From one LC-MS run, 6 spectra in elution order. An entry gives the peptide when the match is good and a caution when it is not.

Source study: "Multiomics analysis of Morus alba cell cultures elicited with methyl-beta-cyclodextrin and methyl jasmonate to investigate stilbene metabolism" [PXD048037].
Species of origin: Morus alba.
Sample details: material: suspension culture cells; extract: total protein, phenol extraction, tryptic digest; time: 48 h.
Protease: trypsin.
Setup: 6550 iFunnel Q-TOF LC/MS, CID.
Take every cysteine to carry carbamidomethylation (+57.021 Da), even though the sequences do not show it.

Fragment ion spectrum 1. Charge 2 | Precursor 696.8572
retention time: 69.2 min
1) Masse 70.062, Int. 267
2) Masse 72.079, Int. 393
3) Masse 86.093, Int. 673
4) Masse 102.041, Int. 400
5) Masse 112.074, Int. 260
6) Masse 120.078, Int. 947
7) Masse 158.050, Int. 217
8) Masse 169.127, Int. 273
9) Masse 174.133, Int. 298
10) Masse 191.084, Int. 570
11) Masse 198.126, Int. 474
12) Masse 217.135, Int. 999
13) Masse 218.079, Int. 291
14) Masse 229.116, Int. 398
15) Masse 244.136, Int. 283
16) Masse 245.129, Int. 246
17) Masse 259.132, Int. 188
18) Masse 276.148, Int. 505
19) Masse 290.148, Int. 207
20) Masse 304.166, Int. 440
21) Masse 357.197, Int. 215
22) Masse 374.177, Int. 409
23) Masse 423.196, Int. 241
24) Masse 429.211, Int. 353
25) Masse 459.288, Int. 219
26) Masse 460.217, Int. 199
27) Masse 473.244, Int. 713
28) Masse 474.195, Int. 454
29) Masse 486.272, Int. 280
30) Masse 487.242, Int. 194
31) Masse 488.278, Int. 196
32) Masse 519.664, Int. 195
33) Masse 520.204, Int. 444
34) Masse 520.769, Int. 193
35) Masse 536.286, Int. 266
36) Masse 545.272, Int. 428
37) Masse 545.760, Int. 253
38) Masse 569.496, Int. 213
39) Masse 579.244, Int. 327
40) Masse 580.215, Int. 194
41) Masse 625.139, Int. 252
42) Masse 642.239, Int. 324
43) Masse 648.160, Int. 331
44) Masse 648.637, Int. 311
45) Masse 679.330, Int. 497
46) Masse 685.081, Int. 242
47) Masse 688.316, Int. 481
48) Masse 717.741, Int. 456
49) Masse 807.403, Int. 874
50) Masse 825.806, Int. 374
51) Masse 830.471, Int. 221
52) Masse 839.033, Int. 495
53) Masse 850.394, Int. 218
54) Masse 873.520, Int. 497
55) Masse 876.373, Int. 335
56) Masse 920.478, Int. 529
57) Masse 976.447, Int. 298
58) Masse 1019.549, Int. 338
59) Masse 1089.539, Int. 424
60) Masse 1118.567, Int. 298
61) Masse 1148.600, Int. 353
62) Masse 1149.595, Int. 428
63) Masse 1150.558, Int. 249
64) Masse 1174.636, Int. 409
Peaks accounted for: 72.079 Imm-V; 120.078 Imm-F; 217.135 a2; 245.129 b2; 304.166 y2; 374.177 b3; 473.244 b4; 679.330 y5; 807.403 y7; 920.478 y8; 1019.549 y9; 1148.600 y10; 1149.595 y10 isotope
Hits:
* IMEVIGAEFVER (0.90)

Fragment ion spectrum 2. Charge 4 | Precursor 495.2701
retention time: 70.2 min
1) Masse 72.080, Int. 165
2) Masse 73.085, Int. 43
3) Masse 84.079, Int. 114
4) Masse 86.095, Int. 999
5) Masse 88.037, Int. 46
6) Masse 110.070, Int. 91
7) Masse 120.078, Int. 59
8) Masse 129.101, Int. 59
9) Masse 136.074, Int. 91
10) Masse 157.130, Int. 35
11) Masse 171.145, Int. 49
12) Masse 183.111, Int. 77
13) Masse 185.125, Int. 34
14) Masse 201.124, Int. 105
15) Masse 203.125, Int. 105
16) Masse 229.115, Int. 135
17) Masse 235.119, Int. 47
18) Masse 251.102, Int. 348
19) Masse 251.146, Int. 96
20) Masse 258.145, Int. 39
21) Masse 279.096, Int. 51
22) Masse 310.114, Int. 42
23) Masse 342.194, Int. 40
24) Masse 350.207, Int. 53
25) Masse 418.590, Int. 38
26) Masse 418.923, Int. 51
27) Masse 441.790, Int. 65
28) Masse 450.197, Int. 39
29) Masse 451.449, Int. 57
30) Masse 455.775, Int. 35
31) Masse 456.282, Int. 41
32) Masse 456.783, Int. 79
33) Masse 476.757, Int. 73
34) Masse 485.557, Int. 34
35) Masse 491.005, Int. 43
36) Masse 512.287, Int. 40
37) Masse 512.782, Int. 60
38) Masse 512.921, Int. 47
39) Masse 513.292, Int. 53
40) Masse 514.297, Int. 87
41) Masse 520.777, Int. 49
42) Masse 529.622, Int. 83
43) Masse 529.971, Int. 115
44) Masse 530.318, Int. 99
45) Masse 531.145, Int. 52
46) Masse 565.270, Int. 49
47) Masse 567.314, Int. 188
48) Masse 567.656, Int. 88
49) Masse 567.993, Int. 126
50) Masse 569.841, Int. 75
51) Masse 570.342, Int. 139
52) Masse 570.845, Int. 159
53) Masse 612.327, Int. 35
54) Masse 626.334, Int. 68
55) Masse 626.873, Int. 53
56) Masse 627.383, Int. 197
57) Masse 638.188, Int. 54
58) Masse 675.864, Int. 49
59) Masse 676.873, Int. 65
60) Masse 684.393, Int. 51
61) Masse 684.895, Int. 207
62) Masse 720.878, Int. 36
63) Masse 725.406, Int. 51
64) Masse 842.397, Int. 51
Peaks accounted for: 72.080 Imm-V; 84.079 Imm-K-NH3; 86.095 Imm-L/I; 110.070 Imm-H; 129.101 y1-H2O; 136.074 Imm-Y; 229.115 DL internal; 251.102 a2; 251.146 IH internal; 258.145 y2-NH3; 279.096 b2; 310.114 DGH internal; 476.757 y9++; 491.005 parent-NH3++++; 512.287 y10++; 513.292 y5-NH3; 529.622 y15+++; 530.318 y5; 567.314 y16+++; 626.334 y12++; 675.864 y13++; 725.406 y14++; 842.397 b7
Hits:
* DYIHVVDLADGHIAALQK (0.90)

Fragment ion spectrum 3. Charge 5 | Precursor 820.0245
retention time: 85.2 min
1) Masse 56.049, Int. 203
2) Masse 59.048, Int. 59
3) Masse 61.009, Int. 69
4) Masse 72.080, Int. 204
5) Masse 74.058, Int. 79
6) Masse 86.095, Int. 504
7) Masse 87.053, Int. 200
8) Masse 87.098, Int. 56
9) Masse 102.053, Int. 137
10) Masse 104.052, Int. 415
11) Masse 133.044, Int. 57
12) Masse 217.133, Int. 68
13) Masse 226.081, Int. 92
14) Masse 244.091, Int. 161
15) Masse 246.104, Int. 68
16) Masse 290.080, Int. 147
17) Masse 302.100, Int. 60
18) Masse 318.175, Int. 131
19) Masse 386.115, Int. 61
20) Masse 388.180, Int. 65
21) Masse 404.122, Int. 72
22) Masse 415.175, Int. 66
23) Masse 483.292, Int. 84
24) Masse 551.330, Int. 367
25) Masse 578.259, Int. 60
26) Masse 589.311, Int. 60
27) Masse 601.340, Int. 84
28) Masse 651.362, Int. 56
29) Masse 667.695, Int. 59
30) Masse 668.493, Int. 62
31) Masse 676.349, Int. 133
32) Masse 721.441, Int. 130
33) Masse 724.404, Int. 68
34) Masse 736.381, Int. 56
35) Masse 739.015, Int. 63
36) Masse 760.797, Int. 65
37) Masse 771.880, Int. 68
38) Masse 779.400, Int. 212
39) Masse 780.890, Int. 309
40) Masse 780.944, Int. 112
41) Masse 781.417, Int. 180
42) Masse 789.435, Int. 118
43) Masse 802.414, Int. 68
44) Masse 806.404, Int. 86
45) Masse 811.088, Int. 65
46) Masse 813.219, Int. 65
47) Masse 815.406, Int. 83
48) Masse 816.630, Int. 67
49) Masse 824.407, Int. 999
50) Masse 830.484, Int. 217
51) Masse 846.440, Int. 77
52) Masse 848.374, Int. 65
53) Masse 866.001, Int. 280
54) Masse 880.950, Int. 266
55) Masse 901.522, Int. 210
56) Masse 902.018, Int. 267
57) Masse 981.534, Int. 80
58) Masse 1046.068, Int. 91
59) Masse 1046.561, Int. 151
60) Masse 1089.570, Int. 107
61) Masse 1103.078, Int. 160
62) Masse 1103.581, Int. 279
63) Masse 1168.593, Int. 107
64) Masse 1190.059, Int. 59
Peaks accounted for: 72.080 Imm-V; 74.058 Imm-T; 86.095 Imm-L/I; 87.098 Imm-L/I isotope; 104.052 Imm-M; 133.044 Imm-C(cam); 226.081 EN-H2O internal; 244.091 EN internal; 290.080 CE internal; 318.175 y3; 388.180 y4-NH3; 404.122 CEN internal; 483.292 b5; 601.340 b18+++; 676.349 y7; 724.404 b14++; 771.880 y16-H2O++; 779.400 b22+++; 780.890 y16++; 780.944 b15++; 789.435 y8; 815.406 y17-H2O++; 824.407 y17++; 830.484 b16++; 866.001 b17++; 880.950 y18++; 901.522 b18++; 902.018 b18++ isotope; 981.534 b19++; 1046.068 b20++; 1046.561 b20++ isotope; 1103.078 b21++; 1103.581 b21++ isotope; 1168.593 b22++
Hits:
* AIGQIKPAGVEVHFIVAACENMISGTGMRPGDIVTASNGK (0.90)

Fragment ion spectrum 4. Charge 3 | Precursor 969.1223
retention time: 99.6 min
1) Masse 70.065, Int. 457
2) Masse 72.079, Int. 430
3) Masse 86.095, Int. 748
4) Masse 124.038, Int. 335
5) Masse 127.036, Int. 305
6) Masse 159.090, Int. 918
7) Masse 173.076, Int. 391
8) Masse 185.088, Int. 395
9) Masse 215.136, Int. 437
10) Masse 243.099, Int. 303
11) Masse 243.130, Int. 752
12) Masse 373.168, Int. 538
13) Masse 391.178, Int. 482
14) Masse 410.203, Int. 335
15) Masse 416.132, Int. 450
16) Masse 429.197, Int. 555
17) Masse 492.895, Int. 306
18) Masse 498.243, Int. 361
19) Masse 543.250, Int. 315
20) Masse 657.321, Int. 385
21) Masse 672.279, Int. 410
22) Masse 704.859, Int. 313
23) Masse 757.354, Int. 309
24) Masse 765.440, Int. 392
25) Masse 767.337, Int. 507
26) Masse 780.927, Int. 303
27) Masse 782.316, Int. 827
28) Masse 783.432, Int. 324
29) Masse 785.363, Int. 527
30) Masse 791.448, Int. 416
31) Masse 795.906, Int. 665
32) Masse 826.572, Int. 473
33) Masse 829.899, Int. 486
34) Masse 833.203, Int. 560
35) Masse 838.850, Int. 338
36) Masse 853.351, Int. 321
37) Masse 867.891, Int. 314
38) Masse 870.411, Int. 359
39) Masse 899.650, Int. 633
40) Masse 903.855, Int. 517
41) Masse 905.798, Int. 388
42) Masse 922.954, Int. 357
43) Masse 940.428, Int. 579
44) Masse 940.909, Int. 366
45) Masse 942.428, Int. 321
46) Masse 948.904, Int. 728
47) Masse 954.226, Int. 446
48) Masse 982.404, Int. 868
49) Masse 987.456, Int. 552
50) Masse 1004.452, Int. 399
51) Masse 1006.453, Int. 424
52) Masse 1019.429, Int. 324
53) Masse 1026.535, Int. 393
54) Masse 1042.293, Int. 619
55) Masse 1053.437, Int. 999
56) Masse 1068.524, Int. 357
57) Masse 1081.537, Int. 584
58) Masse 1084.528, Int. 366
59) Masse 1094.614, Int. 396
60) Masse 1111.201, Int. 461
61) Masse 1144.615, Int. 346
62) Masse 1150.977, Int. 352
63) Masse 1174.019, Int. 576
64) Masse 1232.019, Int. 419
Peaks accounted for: 86.095 Imm-L/I; 159.090 Imm-W; 215.136 a2; 243.130 b2; 373.168 y3-H2O; 391.178 y3; 429.197 b4; 657.321 b6; 782.316 y6; 785.363 b8; 853.351 y7; 940.428 y16++; 982.404 y8; 1004.452 y17++; 1053.437 y9; 1174.019 y21-NH3++
Hits:
* IEDAIDGAIQWLDGNQLAEADEFEDK (0.90)

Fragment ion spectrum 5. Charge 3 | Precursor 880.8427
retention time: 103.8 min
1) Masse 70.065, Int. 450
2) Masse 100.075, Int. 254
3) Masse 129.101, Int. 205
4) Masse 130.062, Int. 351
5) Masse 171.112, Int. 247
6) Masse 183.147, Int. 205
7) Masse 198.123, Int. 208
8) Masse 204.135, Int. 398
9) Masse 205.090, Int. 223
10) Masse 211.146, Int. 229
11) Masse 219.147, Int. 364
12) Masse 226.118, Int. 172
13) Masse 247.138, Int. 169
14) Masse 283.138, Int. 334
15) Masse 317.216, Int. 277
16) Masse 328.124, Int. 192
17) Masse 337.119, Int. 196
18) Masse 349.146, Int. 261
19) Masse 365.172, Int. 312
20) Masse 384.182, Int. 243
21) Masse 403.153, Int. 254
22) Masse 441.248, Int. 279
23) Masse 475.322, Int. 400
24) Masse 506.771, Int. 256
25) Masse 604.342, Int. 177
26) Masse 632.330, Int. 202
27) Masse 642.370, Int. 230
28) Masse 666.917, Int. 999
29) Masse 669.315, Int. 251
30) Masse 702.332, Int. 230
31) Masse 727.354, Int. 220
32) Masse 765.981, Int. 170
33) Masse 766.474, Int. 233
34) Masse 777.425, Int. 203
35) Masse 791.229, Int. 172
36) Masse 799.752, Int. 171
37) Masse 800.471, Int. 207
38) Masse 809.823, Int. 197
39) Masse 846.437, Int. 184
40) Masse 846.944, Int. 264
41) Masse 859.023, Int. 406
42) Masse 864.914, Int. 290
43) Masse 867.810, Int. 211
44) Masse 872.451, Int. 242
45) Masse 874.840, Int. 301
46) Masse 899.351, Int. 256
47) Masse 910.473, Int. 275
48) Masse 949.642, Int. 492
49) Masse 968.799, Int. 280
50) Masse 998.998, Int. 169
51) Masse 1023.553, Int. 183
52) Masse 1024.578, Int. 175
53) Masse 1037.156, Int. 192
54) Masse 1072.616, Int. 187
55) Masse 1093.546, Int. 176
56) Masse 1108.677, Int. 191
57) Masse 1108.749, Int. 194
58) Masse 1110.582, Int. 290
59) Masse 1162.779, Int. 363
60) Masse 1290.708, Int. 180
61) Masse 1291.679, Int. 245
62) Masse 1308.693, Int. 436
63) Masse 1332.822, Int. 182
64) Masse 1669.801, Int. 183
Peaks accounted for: 70.065 Imm-P; 129.101 y1-H2O; 204.135 y2; 219.147 a2; 283.138 PQG internal; 317.216 y3; 475.322 y9++; 666.917 y13++; 765.981 y15++; 800.471 y16-H2O++; 846.437 b16++; 846.944 b16++ isotope; 874.840 parent-H2O+++; 910.473 b8; 949.642 y9; 1023.553 b9; 1110.582 b10; 1290.708 b12-H2O; 1291.679 b12-NH3; 1308.693 b12; 1332.822 y13
Hits:
* FVNDLHALISPTPQGTPLPLVLLGK (0.90)

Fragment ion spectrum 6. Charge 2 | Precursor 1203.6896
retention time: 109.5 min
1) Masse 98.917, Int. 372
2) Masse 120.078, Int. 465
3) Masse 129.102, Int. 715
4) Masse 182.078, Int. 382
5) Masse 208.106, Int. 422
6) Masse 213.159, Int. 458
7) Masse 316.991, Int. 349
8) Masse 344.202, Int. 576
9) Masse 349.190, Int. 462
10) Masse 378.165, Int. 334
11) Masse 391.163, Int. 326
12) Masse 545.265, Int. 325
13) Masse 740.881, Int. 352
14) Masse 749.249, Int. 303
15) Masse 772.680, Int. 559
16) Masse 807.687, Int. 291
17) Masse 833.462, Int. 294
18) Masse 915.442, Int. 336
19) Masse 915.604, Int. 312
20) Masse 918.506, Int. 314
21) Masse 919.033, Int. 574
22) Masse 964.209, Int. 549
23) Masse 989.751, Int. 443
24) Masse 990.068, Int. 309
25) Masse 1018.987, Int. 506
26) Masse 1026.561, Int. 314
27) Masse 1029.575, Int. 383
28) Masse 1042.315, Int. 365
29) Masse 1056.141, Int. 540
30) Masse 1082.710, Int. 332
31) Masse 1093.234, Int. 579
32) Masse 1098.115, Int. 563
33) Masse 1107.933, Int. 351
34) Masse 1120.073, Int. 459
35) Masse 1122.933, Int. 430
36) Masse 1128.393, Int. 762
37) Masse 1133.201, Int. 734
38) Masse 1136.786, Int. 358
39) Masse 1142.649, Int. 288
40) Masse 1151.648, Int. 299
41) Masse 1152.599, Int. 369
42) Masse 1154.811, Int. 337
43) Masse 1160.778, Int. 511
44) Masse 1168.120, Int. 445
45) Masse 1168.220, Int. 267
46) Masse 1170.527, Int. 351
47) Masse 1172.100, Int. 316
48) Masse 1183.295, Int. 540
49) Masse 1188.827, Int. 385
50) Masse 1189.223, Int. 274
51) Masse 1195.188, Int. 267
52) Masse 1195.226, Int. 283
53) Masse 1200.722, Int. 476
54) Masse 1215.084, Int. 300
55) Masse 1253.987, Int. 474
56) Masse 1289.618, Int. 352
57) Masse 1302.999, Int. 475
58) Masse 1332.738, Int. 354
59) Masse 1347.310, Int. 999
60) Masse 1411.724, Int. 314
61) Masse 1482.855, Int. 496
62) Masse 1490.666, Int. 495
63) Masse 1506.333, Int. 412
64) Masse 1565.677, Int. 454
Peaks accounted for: 120.078 Imm-F; 213.159 b2; 344.202 b3; 833.462 y7; 1029.575 y9; 1195.188 parent-NH3++
Hits:
* LVMVGAPEKPLELPVFPLLMGR (0.60)
* KPSITVIQGPKPGKPTDLSRMR (0.10)
Another sequence also explains some of the peaks.